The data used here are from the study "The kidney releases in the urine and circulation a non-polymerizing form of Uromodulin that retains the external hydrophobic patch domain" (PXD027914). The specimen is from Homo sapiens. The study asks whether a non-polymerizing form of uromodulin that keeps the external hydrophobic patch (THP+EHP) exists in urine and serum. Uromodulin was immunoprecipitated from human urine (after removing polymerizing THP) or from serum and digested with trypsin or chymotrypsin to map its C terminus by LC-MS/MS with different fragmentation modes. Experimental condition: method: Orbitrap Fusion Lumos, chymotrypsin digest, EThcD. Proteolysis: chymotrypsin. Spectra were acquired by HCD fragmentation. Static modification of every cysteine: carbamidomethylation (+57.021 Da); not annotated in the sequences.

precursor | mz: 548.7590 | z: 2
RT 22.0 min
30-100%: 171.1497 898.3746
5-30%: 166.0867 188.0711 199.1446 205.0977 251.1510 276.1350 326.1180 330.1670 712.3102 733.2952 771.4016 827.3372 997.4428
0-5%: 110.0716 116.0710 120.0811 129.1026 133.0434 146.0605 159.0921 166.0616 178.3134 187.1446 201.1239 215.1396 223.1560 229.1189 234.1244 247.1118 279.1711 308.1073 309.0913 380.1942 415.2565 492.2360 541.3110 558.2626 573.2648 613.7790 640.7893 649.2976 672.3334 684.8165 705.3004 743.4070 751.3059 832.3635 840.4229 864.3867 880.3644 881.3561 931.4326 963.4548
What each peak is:
166.09  y1 +F
326.12  y2 +C
712.31  y5 +RTE
827.34  y6 +D
898.37  y7 +A
997.44  y8 +V
199.14  b2 +VV
541.31  b5 +ADR
771.40  b7 +TE
931.43  b8 +C
308.11  y2-H2O
880.36  y7-H2O
881.36  y7-NH3
171.15  a2
743.41  a7
120.08  immonium F
133.04  immonium C(cam)
Peptide: VVADRTECF
Probability: 0.99
PTMs: only the fixed ones
Precursor mass error: +1.4 ppm
Matched intensity: 66%
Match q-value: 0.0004
Protein match: Plasminogen (PLG, P00747)
Position in protein: 692-700
Species: Homo sapiens